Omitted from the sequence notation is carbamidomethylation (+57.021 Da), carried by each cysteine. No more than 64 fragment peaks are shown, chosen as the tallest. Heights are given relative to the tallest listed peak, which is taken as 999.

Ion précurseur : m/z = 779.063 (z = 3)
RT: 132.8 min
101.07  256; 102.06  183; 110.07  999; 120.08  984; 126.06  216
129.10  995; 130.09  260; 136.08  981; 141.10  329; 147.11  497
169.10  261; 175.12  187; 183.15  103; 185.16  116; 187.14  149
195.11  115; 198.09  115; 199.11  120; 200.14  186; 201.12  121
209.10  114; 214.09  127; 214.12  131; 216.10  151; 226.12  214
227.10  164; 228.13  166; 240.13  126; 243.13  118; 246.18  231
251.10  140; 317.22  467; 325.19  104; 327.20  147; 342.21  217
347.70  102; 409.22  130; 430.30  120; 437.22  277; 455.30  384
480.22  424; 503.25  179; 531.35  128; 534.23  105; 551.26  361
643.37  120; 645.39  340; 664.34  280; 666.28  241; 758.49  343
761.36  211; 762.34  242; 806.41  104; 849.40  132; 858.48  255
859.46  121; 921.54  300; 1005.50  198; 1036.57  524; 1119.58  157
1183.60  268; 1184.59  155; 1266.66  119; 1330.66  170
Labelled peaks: 101.07 (Imm-Q), 120.08 (Imm-F), 129.10 (y1-H2O), 130.09 (y1-NH3), 136.08 (Imm-Y), 147.11 (y1), 198.09 (int(SQ-H2O)), 200.14 (int(LN-CO)), 201.12 (int(IS)), 214.12 (int(NV)), 216.10 (int(SQ)), 226.12 (b2-NH3), 228.13 (int(LN)), 246.18 (y2), 317.22 (y3), 325.19 (b3-NH3), 327.20 (int(NVI)), 342.21 (b3), 430.30 (y4), 455.30 (b4), 503.25 (b9++), 531.35 (y5), 645.39 (y6), 858.48 (b8), 921.54 (y8), 1005.50 (b9), 1036.57 (y9), 1183.60 (y10), 1330.66 (y11)
Candidate peptides:
* KNVISTSQM(ox)FM(ox)DYLNTIAVK, 0.99
Calculated mass: 2334.1600 Da; Backbone bonds with an ion: 13 of 19; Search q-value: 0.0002; Neutral mass: 2334.167 Da

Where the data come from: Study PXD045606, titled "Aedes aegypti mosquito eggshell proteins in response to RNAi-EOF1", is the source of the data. Species: Aedes aegypti aegypti. The sample: material: eggshell from mature ovarian follicles; extract: 6 M guanidine hydrochloride extraction, gel band; time: 4 days after blood meal. For digestion, trypsin was used. Spectra from Q Exactive Plus.